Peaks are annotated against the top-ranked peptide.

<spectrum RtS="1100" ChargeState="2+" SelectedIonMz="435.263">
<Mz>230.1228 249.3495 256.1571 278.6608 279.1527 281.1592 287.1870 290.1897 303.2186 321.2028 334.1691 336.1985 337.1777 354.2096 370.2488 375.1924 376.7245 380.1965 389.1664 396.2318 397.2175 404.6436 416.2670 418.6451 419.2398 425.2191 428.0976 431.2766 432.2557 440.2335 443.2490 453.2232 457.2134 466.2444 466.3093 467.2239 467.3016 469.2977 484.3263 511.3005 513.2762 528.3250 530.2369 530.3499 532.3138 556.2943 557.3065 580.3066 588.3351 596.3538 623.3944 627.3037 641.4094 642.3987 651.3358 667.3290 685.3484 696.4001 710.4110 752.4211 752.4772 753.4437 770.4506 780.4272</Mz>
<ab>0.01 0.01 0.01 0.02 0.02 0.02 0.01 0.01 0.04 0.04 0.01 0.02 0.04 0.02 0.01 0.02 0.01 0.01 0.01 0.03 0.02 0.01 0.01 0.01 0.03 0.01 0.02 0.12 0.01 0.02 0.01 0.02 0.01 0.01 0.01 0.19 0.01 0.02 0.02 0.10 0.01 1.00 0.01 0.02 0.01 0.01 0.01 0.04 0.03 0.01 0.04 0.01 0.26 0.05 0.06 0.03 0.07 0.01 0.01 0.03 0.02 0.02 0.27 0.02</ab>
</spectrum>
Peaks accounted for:
303.2186  y2
431.2766  y3
528.3250  y4
641.4094  y5
321.2028  y5 2+
770.4506  y6
511.3005  y4-NH3
256.1571  y4-NH3 2+
376.7245  y6-H2O 2+
Candidate: VELPQKR (0.98)
PTMs: none; Chemical formula: C38H68N12O11; Calculated monoisotopic mass: 868.5131 Da; Matched intensity: 59%; Cleavages seen: 5 of 6; Protein match: Outer membrane protein assembly factor BamA (bamA, A0A0H3C9L0); Location: 171-177; Peptide ends: one end was not made by the enzyme; Residues whose order the peaks leave open: K6-R7

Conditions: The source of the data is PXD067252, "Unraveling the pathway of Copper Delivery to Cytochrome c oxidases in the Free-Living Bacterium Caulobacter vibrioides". The sample comes from Caulobacter vibrioides NA1000. Sample conditions: strain: NA1000; material: whole cells. The digest was prepared with trypsin. The instrument was timsTOF Pro.